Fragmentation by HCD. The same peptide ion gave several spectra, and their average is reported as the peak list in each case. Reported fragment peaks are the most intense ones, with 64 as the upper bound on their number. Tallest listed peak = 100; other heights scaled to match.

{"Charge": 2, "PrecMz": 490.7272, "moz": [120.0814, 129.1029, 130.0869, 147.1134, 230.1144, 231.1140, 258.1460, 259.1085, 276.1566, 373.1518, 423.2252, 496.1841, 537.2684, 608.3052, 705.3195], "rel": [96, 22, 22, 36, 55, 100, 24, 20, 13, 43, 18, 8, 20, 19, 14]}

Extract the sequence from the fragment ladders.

For precursor m/z 490.7272 and charge 2+: neutral mass 979.440 Da.

y ions, from the C-terminus, starting at water plus a proton (19.018):
y1 147.1134: +128.0956 = K
y2 276.1566: +129.0432 = E
y3 423.2252: +147.0686 = F
y4 537.2684: +114.0432 = N
y5 608.3052: +71.0368 = A
Beyond the last y ion, up to the whole peptide (MH+): 372.14 = a gap consistent with W + W

b series (read from the N-terminus; start 1.007, a proton):
b2 259.1085: +258.1012 = a gap consistent with E + E
b3 373.1518: +114.0433 = N

Result: (258.1012 Da)NANFEK, incomplete where a mass is shown.

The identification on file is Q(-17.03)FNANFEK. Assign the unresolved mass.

258.1012 Da is Q(-17.03)F, whose residues add up to 258.100.
The whole peptide comes to 979.440 Da, against 979.440 measured.

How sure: very high
Annotation: Imm-F at 120.08, y1-H2O at 129.10, y1-NH3 at 130.09, y1 at 147.11, a2 at 231.11, y2-H2O at 258.15, b2 at 259.11, y2 at 276.16, b3 at 373.15, y3 at 423.23, y4 at 537.27, y5 at 608.31